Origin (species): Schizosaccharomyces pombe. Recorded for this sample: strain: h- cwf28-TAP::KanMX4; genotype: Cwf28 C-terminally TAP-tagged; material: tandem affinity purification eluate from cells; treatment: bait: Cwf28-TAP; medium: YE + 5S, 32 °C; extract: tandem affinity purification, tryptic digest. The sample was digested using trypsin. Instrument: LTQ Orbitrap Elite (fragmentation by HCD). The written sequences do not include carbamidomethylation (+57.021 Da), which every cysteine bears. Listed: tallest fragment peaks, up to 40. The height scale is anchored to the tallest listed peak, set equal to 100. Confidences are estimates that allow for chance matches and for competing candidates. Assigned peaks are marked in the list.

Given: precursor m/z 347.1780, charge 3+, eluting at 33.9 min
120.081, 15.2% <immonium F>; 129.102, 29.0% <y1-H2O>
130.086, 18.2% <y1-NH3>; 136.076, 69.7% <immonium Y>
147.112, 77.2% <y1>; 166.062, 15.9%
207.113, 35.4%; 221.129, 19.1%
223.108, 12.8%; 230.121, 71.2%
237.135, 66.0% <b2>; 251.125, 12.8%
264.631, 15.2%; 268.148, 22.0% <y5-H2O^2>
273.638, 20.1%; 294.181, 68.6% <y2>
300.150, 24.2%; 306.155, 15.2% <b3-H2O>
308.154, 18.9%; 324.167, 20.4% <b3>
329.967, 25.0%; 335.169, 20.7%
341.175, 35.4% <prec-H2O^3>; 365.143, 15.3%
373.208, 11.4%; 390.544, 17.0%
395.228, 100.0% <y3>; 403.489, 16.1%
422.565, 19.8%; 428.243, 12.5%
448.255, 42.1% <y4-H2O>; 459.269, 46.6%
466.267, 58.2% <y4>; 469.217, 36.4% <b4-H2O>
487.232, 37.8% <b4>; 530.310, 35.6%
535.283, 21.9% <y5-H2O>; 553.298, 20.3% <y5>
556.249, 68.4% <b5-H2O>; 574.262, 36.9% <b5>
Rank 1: VHSYSATFK
Confidence: high, 98%
Modifications: none; Calculated mass: 1038.5134 Da; Mass error: -1.2 ppm; Explained intensity: 65%; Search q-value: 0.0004; Protein match: Casein kinase II subunit beta (ckb1, P40232); Measured neutral mass: 1038.512 Da; Order taken from the database: V1-H2